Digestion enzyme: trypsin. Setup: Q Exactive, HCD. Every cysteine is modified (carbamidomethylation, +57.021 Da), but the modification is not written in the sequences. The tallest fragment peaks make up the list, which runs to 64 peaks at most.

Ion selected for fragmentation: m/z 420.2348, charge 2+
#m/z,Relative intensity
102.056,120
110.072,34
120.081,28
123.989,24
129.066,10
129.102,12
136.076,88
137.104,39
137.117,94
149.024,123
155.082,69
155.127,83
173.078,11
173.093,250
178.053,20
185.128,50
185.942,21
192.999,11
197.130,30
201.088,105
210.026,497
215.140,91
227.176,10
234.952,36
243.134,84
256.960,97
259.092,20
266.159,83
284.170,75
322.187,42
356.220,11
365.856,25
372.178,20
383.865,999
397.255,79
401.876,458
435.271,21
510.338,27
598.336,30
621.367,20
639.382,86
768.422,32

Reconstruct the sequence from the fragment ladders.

Charge 2+ and m/z 420.2348 put the neutral mass of the precursor at 838.455 Da.

y ions in order from the C-terminus, measured from water plus a proton (19.018):
y1 155.127: +136.109 = K(+8.01)
y2 284.170: +129.043 = E
y3 397.255: +113.085 = L/I
y4 510.338: +113.083 = L/I
y5 639.382: +129.044 = E
y6 768.422: +129.040 = E
Beyond the last y ion, up to the whole peptide (MH+): 71.04 = A

Assigned peptide AEEILEK[Label:13C(6)15N(2)], theoretical mass 838.453 Da. The steps do not tell L from I, so the letters chosen there are not shown by the ladders.

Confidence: 0.99
Labelled peaks: a2 = 173.093, immonium E = 102.056, b2 = 201.088, y1-H2O = 137.117, y5 = 639.382, y1 = 155.127, y2-H2O = 266.159, y3 = 397.255, y2 = 284.170, y6 = 768.422, y4 = 510.338, y5-H2O = 621.367, internal EEI = 372.178, internal EIL = 356.220